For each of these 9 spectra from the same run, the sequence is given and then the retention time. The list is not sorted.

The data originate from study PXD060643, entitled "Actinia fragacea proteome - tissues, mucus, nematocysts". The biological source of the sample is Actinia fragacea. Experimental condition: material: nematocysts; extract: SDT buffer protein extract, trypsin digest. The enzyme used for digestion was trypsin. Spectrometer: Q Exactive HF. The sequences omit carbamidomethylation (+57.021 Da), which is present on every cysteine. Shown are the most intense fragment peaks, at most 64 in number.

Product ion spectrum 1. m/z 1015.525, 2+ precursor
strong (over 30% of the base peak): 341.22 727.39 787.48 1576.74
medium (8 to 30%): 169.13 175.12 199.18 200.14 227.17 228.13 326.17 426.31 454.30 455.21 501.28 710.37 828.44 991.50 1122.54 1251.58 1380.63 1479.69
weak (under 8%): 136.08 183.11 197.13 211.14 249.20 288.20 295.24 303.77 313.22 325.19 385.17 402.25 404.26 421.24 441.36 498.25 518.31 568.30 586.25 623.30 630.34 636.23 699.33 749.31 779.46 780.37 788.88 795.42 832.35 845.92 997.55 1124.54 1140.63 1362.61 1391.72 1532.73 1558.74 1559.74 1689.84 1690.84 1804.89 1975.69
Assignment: ILNLPVEEMYTPPMNIR (confidence 99%)
Marked peaks: [(341.22, "b_3"), (727.39, "y_6"), (1576.74, "y_13"), (227.17, "b_2"), (828.44, "y_7"), (991.50, "y_8"), (1122.54, "y_9"), (1380.63, "y_11"), (1251.58, "y_10"), (228.13, "internal LN"), (200.14, "internal LN-CO"), (426.31, "a_4"), (199.18, "a_2"), (455.21, "internal PVEE"), (175.12, "y_1"), (326.17, "internal PVE"), (169.13, "internal PV-CO"), (1479.69, "y_12"), (454.30, "b_4"), (710.37, "y_6-NH3"), (586.25, "internal PVEEM"), (749.31, "internal PVEEMY"), (197.13, "internal PV"), (1690.84, "y_14 13C"), (313.22, "a_3"), (288.20, "y_2"), (1689.84, "y_14"), (788.88, "y_13++"), (630.34, "y_5"), (325.19, "internal NLP"), (211.14, "internal LP"), (402.25, "y_3"), (1558.74, "y_13-H2O"), (779.46, "b_7"), (136.08, "Y immonium"), (1362.61, "y_11-H2O")]
Elution time: 75.0 minutes

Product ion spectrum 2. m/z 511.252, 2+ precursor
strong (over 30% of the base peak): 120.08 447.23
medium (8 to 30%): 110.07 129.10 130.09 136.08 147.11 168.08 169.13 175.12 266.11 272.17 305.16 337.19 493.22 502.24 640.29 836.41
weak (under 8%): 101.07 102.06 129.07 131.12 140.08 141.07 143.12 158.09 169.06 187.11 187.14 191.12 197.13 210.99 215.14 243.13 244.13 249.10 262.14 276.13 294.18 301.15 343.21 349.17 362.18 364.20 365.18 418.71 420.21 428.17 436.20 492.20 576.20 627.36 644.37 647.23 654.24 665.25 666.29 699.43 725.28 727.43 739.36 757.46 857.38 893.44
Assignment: QGPVFGSSDK (confidence 99%)
Marked peaks: [(120.08, "F immonium"), (640.29, "y_6"), (129.10, "y_1-H2O"), (493.22, "y_5"), (147.11, "y_1"), (502.24, "parent-H2O++"), (266.11, "b_3-NH3"), (130.09, "y_1-NH3"), (836.41, "y_8"), (168.08, "b_2-H2O"), (101.07, "a_1"), (158.09, "a_2"), (262.14, "y_2"), (739.36, "y_7"), (418.71, "y_8++"), (349.17, "y_3"), (365.18, "b_4-NH3"), (857.38, "b_9-H2O"), (169.06, "b_2-NH3"), (893.44, "y_9"), (244.13, "y_2-H2O"), (364.20, "b_4-H2O"), (436.20, "y_4")]
Elution time: 19.6 minutes

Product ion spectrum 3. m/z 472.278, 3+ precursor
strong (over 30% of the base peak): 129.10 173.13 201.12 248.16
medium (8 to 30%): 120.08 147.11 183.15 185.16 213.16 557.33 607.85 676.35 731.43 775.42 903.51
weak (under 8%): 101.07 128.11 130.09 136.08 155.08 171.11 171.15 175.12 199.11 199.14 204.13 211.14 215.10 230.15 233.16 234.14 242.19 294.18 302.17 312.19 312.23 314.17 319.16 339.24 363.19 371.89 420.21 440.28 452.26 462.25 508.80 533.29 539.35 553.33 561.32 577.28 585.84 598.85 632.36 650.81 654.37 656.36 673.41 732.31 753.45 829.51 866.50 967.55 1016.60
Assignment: TVTPIKVDVVDTK (confidence 99%)
Marked peaks: [(173.13, "a_2"), (248.16, "y_2"), (129.10, "y_1-H2O"), (201.12, "b_2"), (903.51, "y_8"), (183.15, "internal PI-CO"), (607.85, "y_11++"), (775.42, "y_7"), (557.33, "y_10++"), (147.11, "y_1"), (676.35, "y_6"), (199.11, "internal TP"), (363.19, "y_3"), (171.11, "internal TP-CO"), (130.09, "y_1-NH3"), (230.15, "y_2-H2O"), (211.14, "internal PI"), (1016.60, "y_9"), (561.32, "y_5"), (312.19, "b_6-NH3++"), (462.25, "y_4"), (598.85, "y_11-H2O++"), (452.26, "y_8++"), (302.17, "b_3"), (339.24, "internal PIK"), (242.19, "internal IK"), (199.14, "internal VV"), (314.17, "internal VDV"), (508.80, "y_9++"), (215.10, "internal VD"), (171.15, "internal VV-CO"), (440.28, "internal TPIK"), (371.89, "y_10+++"), (553.33, "internal PIKVD")]
Elution time: 38.2 minutes

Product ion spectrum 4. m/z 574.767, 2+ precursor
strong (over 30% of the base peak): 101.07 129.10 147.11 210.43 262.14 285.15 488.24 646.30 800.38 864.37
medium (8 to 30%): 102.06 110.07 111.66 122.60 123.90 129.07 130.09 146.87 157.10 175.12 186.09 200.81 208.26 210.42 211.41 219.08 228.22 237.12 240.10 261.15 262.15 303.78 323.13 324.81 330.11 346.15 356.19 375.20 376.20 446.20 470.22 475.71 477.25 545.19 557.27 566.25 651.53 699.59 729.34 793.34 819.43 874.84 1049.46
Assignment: VGQAM(ox)ASPEDK (confidence 99%)
Marked peaks: [(488.24, "y_4"), (101.07, "Q immonium"), (129.10, "a_2"), (646.30, "y_6"), (262.14, "y_2"), (864.37, "y_8"), (800.38, "y_8-CH4SO"), (147.11, "y_1"), (285.15, "b_3"), (793.34, "y_7"), (130.09, "y_1-NH3"), (186.09, "internal GQ"), (1049.46, "y_10"), (566.25, "parent-NH3++"), (157.10, "b_2"), (219.08, "internal AM(ox)"), (102.06, "E immonium"), (356.19, "b_4"), (729.34, "y_7-CH4SO"), (470.22, "y_4-H2O")]
Elution time: 9.2 minutes

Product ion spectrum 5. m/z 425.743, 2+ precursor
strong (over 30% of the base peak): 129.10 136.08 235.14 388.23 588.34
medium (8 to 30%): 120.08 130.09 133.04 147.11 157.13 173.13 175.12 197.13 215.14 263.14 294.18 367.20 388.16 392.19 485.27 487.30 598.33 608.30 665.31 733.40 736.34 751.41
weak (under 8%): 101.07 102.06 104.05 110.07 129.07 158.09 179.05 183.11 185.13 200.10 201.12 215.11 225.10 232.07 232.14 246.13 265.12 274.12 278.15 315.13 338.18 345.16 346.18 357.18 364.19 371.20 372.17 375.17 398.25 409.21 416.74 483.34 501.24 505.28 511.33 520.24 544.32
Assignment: VYTVGVGR (confidence 99%)
Marked peaks: [(588.34, "y_6"), (136.08, "Y immonium"), (235.14, "a_2"), (388.23, "y_4"), (487.30, "y_5"), (751.41, "y_7"), (175.12, "y_1"), (263.14, "b_2"), (733.40, "y_7-H2O"), (367.20, "y_7-H2O++"), (173.13, "internal TV-CO"), (346.18, "b_3-H2O"), (183.11, "internal TV-H2O"), (201.12, "internal TV"), (364.19, "b_3"), (158.09, "y_1-NH3"), (215.11, "y_2-NH3"), (265.12, "internal YT"), (371.20, "y_4-NH3"), (416.74, "parent-H2O++"), (232.14, "y_2")]
Elution time: 24.2 minutes

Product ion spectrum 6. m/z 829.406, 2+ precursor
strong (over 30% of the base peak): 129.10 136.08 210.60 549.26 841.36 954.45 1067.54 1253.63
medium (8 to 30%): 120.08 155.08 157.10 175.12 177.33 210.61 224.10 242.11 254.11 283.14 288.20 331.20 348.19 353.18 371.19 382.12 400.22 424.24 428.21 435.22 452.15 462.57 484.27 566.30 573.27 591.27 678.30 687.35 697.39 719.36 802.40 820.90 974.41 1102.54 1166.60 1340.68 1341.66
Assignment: YGPSSVIIYENSGGSK (confidence 99%)
Marked peaks: [(1067.54, "y_10"), (954.45, "y_9"), (841.36, "y_8"), (136.08, "Y immonium"), (1253.63, "y_12"), (129.10, "y_1-H2O"), (549.26, "y_6"), (1166.60, "y_11"), (371.19, "internal PSSV"), (678.30, "y_7"), (573.27, "b_6-H2O"), (348.19, "y_4"), (1340.68, "y_13"), (719.36, "y_14++"), (155.08, "internal GP"), (224.10, "internal GPS-H2O"), (484.27, "internal PSSVI"), (591.27, "b_6"), (242.11, "internal GPS"), (435.22, "y_5")]
Elution time: 44.8 minutes

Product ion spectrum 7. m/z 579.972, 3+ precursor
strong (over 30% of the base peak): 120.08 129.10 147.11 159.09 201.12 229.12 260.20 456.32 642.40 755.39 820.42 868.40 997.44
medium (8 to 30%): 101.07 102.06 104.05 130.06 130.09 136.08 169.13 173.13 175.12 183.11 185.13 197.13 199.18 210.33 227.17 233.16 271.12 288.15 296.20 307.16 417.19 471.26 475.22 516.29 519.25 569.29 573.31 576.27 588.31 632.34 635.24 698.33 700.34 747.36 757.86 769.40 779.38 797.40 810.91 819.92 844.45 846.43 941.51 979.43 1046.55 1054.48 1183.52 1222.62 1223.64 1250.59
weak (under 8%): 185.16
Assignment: VEMRPPSPSDWPVIK (confidence 99%)
Marked peaks: [(201.12, "a_2"), (229.12, "b_2"), (260.20, "y_2"), (755.39, "y_13++"), (456.32, "y_4"), (147.11, "y_1"), (159.09, "W immonium"), (820.42, "y_14++ 13C"), (129.10, "y_1-H2O"), (642.40, "y_5"), (819.92, "y_14++"), (102.06, "E immonium"), (197.13, "internal PV"), (130.09, "y_1-NH3"), (797.40, "b_7"), (844.45, "y_7"), (941.51, "y_8"), (769.40, "a_7"), (104.05, "M immonium"), (779.38, "b_7-H2O"), (169.13, "internal PV-CO"), (471.26, "y_8++"), (288.15, "internal MR"), (417.19, "internal EMR"), (307.16, "b_5++"), (810.91, "y_14-H2O++")]
Elution time: 55.9 minutes

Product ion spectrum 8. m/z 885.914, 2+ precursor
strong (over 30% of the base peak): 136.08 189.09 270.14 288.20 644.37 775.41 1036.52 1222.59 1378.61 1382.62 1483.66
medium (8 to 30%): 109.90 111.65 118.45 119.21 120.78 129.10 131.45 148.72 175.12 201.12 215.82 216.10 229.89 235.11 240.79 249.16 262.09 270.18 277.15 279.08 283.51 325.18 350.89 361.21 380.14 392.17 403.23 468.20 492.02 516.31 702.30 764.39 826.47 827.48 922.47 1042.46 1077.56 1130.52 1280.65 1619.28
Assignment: TSVTCGENFMQIDLR (confidence 99%)
Marked peaks: [(1222.59, "y_10"), (288.20, "y_2"), (1483.66, "y_12"), (1036.52, "y_8"), (1382.62, "y_11"), (270.14, "b_3-H2O"), (775.41, "y_6"), (189.09, "b_2"), (644.37, "y_5"), (175.12, "y_1"), (262.09, "internal TC"), (922.47, "y_7"), (403.23, "y_3"), (201.12, "internal VT"), (516.31, "y_4")]
Elution time: 61.8 minutes

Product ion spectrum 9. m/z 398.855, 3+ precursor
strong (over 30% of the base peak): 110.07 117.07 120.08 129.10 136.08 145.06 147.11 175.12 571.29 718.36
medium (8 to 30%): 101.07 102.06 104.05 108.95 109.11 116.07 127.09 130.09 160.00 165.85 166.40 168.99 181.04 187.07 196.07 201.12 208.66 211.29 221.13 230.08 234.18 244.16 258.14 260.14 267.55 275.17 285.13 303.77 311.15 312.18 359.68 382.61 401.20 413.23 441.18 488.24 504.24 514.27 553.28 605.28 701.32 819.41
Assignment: GSSGSTFGTTHR (confidence 99%)
Marked peaks: [(120.08, "F immonium"), (571.29, "y_5"), (718.36, "y_6"), (175.12, "y_1"), (110.07, "H immonium"), (145.06, "b_2"), (117.07, "a_2"), (514.27, "y_4"), (413.23, "y_3"), (359.68, "y_6++"), (401.20, "y_7-H2O++"), (553.28, "y_5-H2O"), (819.41, "y_7"), (312.18, "y_2")]
Elution time: 9.0 minutes